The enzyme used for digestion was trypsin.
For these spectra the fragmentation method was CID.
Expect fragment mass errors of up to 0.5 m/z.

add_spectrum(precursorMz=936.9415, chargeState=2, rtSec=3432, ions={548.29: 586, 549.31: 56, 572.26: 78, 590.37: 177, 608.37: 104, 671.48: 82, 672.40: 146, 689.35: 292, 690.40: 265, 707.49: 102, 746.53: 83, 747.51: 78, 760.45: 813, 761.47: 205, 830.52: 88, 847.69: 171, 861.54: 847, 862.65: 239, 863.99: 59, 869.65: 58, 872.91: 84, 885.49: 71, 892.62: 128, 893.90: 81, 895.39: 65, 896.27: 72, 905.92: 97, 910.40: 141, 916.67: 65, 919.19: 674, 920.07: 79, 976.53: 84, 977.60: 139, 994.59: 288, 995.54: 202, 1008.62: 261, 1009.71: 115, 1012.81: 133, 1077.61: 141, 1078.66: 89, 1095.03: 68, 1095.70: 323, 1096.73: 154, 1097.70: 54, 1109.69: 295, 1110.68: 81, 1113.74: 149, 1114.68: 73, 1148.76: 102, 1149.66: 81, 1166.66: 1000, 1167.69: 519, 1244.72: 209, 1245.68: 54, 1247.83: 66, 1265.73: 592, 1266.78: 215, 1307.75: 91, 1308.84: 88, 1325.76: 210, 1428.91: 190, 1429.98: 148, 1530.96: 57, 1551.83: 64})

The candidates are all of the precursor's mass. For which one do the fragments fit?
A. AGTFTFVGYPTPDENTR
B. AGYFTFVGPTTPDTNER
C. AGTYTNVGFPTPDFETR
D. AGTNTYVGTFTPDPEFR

Final answer: D, AGTNTYVGTFTPDPEFR. Series b and y, matched ions: 2 for A, 1 for B, 8 for C and 15 for D.

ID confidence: 99%
Annotated peaks: 548.29 [y4], 549.31 [y4 M+1], 590.37 [b6-H2O], 608.37 [b6], 689.35 [b7-H2O], 707.49 [b7], 746.53 [b8-H2O], 760.45 [y6], 761.47 [y6 M+1], 861.54 [y7], 862.65 [y7 M+1], 863.99 [y15-H2O++], 994.59 [b10-H2O], 1008.62 [y8], 1009.71 [y8 M+1], 1095.70 [b11-H2O], 1096.73 [b11-H2O M+1], 1109.69 [y9], 1110.68 [y9 M+1], 1113.74 [b11], 1114.68 [b11 M+1], 1166.66 [y10], 1167.69 [y10 M+1], 1247.83 [y11-H2O], 1265.73 [y11], 1266.78 [y11 M+1], 1307.75 [b13-H2O], 1308.84 [b13-H2O M+1], 1325.76 [b13], 1428.91 [y12], 1429.98 [y12 M+1], 1551.83 [b15]